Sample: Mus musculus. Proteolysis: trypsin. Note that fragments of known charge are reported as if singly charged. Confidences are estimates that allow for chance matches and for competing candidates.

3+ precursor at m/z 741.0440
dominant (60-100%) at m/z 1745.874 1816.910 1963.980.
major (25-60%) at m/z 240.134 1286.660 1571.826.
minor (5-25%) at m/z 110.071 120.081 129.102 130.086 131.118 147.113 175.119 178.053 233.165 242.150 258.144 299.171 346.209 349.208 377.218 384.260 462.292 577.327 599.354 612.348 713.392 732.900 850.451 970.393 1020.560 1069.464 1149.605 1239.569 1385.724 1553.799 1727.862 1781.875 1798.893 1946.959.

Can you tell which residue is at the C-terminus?
K (lysine).

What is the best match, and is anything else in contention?
GSLFAC[Propionamide]SVVHEGLHNHLTTK
P(correct): 0.85

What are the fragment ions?
147.113 → y1
349.208 → y3
462.292 → y4
599.354 → y5
713.392 → y6
850.451 → y7
1020.560 → y9
1149.605 → y10
1286.660 → y11
1385.724 → y12
1571.826 → y14
1745.874 → y15
1816.910 → y16
1963.980 → y17
258.144 → b3
129.102 → y1-18
130.086 → y1-17
1727.862 → y15-18
1798.893 → y16-18
1946.959 → y17-17
240.134 → b3-18
110.071 → immonium H
120.081 → immonium F

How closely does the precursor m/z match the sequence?
Using the theoretical m/z of 741.0443, one obtains an error of -0.4 ppm.

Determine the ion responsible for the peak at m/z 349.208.
For m/z 349.208, the assignment is y3: the last 3 residues (TTK), charge 1+.

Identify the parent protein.
Ig-like domain-containing protein (Q9D8L4), residues 446 to 465 (other genes whose proteins hold it: 3).

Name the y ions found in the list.
y1, y3, y4, y5, y6, y7, y9, y10, y11, y12, y14, y15, y16 and y17.